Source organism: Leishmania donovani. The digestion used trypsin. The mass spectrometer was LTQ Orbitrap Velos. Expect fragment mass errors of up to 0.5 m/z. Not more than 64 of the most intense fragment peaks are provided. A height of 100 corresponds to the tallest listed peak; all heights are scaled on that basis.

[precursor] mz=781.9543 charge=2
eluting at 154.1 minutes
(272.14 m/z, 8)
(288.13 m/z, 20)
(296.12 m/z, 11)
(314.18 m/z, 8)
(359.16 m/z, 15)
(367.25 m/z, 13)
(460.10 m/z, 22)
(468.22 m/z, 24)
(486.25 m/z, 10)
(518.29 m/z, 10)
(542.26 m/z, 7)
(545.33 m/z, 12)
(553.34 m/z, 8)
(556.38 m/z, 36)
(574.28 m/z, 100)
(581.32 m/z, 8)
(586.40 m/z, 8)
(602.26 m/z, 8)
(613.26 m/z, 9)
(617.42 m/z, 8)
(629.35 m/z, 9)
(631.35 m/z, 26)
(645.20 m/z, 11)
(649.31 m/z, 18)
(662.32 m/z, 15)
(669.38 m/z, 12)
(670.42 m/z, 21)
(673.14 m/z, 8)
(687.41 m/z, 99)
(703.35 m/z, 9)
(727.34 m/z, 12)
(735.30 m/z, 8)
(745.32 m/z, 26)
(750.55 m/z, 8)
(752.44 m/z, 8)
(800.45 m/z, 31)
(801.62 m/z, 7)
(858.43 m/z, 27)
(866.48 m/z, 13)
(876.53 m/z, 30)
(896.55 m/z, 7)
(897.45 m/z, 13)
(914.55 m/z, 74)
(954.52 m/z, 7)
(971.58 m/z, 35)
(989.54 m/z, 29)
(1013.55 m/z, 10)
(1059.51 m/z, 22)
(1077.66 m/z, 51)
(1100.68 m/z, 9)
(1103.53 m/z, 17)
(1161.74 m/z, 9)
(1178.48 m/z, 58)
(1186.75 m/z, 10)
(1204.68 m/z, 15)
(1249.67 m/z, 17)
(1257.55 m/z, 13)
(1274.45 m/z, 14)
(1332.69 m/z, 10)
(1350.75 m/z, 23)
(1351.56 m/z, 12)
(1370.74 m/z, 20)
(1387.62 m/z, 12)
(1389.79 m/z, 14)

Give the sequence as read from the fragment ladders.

The precursor at m/z 781.9543 with charge 2+ has a neutral mass of 1561.894 Da.

For the y series, read from the C-terminus and start from water plus a proton (19.018):
y2 288.13: +269.11 = a gap (could be L/I + R, in either order)
y3 359.16: +71.03 = A
y5 574.28: +215.12 = a gap (could be K/Q + S, or N + T, in either order)
y6 687.41: +113.13 = L/I
y7 800.45: +113.04 = L/I
y8 914.55: +114.10 = N
y9 1077.66: +163.11 = Y
y10 1178.48: +100.82 = T
y11 1249.67: +71.19 = A
y12 1350.75: +101.08 = T
From the last y ion to the intact peptide (MH+): 212.15 = a gap (could be D + P, or L/I + V, in either order)

b-ion ladder, read starting at the N-terminus, from a single proton (1.007):
b ion 314.18: +313.17 = an unread stretch
b ion 486.25: +172.07 = a gap (could be A + T, or D + G, in either order)
b ion 649.31: +163.06 = Y
b ion 876.53: +227.22 = a gap (could be A + R, or K/Q + V, or L/I + N, in either order)
b ion 989.54: +113.01 = L/I
b ion 1103.53: +113.99 = N
b ion 1204.68: +101.15 = T
MH+ less water exceeds the last b ion by 340.21, corresponding to an unread stretch

The steps fix <gap 212.15>TATYNLLNTA<gap 269.11>, where a mass stands for residues that they leave open. L is written for L/I.

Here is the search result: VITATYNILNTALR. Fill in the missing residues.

VI accounts for the 212.15 gap (calc. 212.152).
LR accounts for the 269.11 gap (calc. 269.185).
Calculated mass 1561.883 Da; observed 1561.894 Da.

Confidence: almost certain, 99%
Matched peaks:
- y5, 574.28
- y6, 687.41
- y8, 914.55
- y10, 1178.48
- y9, 1077.66
- b9-H2O, 971.58
- y7, 800.45
- b8, 876.53
- b9, 989.54
- b8-H2O, 858.43
- b7-H2O, 745.32
- b6-H2O, 631.35
- b5-H2O, 468.22
- y12, 1350.75
- y6-NH3, 670.42
- b13-H2O, 1370.74
- y2, 288.13
- b6, 649.31
- b10, 1103.53
- y11, 1249.67
- b11, 1204.68
- y3, 359.16
- y8-NH3, 897.45
- b4-H2O, 367.25
- y12 iso1, 1351.56
- y6-H2O, 669.38
- b3-H2O, 296.12
- b5, 486.25
- y12-H2O, 1332.69
- b3, 314.18
- y7 iso1, 801.62
- y8-H2O, 896.55